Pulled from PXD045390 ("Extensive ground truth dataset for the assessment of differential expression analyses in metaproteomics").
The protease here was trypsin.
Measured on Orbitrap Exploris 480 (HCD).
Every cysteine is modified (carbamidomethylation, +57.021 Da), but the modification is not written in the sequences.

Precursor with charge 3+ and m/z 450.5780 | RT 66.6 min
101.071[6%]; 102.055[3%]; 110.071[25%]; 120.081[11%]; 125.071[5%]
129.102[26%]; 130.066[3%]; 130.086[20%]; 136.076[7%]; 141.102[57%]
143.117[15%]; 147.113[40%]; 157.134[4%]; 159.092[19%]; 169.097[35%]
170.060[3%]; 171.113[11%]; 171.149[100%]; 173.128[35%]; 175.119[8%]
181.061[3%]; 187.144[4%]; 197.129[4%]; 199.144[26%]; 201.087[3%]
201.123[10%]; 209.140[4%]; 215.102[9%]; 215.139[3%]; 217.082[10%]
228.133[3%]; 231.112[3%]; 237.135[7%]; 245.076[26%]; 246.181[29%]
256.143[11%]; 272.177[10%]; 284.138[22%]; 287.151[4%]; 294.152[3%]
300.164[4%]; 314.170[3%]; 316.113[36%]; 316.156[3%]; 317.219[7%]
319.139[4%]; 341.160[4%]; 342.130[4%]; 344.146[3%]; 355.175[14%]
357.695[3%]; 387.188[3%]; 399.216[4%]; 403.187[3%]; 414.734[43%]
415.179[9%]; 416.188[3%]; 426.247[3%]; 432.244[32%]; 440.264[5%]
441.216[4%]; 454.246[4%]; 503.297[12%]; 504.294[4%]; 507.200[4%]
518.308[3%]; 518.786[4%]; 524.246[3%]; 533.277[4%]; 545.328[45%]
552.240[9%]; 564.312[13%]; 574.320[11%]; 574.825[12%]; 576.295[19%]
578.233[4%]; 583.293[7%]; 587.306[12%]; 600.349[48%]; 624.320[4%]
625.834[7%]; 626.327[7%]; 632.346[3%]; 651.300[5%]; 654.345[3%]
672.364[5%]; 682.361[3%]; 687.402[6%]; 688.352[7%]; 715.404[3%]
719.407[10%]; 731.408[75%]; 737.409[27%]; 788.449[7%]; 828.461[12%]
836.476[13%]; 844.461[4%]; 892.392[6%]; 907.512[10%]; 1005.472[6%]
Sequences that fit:
1. VVDEAVHPWGIK [high]
Modified residues: none; Elemental formula: C63H96N16O17; Monoisotopic mass: 1348.7139 Da; Matched intensity: 37%; Bonds covered: 10 of 11
Fragment ions:
102.055: imm E
110.071: imm H
129.102: y1-H2O
130.086: y1-NH3
147.113: y1
159.092: imm W
171.149: a2
199.144: b2
314.170: b3
316.113: internal-DEA
317.219: y3
341.160: internal-PWG
344.146: internal-VDE
415.179: internal-VDEA
454.246: internal-PWGI
503.297: y4
518.786: y9++
576.295: y10++
600.349: y5
625.834: y11++
737.409: y6
836.476: y7
907.512: y8